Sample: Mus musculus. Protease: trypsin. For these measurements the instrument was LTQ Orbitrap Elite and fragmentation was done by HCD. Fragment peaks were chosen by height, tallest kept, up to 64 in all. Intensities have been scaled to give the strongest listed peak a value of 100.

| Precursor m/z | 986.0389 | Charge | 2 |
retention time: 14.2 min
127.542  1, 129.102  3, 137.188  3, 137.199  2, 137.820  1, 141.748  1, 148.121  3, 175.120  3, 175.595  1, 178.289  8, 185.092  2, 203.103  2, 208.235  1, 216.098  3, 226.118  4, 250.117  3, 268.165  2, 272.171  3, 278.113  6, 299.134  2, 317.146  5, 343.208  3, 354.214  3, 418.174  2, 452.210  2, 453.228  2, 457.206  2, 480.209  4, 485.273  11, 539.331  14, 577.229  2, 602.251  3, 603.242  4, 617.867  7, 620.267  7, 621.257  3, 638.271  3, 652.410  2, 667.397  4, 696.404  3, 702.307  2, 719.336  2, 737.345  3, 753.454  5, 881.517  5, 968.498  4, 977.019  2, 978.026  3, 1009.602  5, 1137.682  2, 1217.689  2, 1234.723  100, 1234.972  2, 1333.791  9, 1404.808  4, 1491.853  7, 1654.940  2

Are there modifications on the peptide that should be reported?
No.

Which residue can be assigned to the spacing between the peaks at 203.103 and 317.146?
gap=114.043; residue=asparagine (N); residue mass=114.043

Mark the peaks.
y1 175.120, y2 272.171, y3 343.208, y5 539.331, y6 652.410, y7 753.454, y8 881.517, y9 1009.602, y10 1137.682, y11 1234.723, y11++ 617.867, y12 1333.791, y12++ 667.397, y13 1404.808, y14 1491.853, y15 1654.940, b2 203.103, b3 317.146, b4 480.209, b6 638.271, b7 737.345, y11-NH3 1217.689, b2-H2O 185.092, b3-H2O 299.134, b6-H2O 620.267, b6-NH3 621.257, b7-H2O 719.336, a4 452.210, parent-H2O++ 977.019, internal TN 216.098, internal PQ 226.118, internal NY-CO 250.117, internal AVP 268.165, internal NY 278.113, internal PQK 354.214, internal PQKQTL 696.404

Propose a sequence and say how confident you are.
TTNYSAVPQKQTLPVAPR
Confidence in the match: almost certain

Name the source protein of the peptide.
Zinc finger CCCH domain-containing protein 14 (Zc3h14, Q8BJ05), residues 369 to 386.